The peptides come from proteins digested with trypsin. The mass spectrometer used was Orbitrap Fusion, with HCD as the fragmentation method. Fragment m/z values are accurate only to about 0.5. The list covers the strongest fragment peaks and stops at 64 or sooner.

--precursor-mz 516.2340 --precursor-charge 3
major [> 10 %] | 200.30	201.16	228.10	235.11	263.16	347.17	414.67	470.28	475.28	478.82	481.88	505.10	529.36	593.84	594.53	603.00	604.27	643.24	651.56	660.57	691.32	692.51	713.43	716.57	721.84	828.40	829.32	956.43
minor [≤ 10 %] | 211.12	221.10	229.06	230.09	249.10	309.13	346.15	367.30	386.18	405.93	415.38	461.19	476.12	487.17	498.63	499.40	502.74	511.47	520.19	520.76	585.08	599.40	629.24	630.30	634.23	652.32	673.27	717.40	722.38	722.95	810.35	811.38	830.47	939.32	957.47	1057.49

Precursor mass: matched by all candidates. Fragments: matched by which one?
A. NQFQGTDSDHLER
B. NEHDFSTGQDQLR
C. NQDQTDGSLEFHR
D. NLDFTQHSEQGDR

NLDFTQHSEQGDR, choice D. Number of matched b and y ions: 3 for A, 4 for B, 3 for C and 16 for D.

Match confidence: very strong
Fragment assignments: y3 at 347.17, y4 at 475.28, y5 at 604.27, y6 at 691.32, y6++ at 346.15, y7 at 828.40, y7++ at 414.67, y8 at 956.43, y8++ at 478.82, y9 at 1057.49, y9++ at 529.36, y10++ at 603.00, y11++ at 660.57, b2 at 228.10, b11++ at 629.24, y6-H2O at 673.27, y7-H2O at 810.35, y7-H2O++ at 405.93, y10-H2O++ at 593.84, b2-NH3 at 211.12, y4 iso1 at 476.12, y6 iso1 at 692.51, y7 iso1 at 829.32, y8 iso1 at 957.47